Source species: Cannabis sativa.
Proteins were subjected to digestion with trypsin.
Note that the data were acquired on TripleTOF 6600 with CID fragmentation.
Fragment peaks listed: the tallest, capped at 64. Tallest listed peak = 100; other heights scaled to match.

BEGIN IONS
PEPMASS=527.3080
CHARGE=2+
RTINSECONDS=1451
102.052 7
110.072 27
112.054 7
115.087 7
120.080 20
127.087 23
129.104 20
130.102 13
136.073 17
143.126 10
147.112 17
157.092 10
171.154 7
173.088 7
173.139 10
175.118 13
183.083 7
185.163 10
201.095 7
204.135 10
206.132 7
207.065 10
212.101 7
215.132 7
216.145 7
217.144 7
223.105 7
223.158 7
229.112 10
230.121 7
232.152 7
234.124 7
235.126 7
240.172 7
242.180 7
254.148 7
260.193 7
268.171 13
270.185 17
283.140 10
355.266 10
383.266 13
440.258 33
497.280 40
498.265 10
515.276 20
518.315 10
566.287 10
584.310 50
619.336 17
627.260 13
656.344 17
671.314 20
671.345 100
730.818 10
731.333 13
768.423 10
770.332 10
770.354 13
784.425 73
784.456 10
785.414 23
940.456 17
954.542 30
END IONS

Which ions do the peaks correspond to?
* 175.118 = y1
* 440.258 = y4
* 497.280 = y5
* 584.310 = y6
* 671.345 = y7
* 784.425 = y8
* 954.542 = y10
* 270.185 = b3
* 383.266 = b4
* 129.104 = a2
* 355.266 = a4

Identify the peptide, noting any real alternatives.
VGLISSGPPAR, 99%

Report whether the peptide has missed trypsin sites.
The peptide contains none.

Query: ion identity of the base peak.
mz=671.345; ion=y7; description=the last 7 residues (SSGPPAR), charge 1+

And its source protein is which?
Aminomethyltransferase, mitochondrial (G4B88_022685, A0A7J6HWG2), residues 341 to 351; number of other genes with the same peptide: 2.

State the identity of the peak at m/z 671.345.
m/z 671.345 is identified as y7, representing the last 7 residues (SSGPPAR), charge 1+.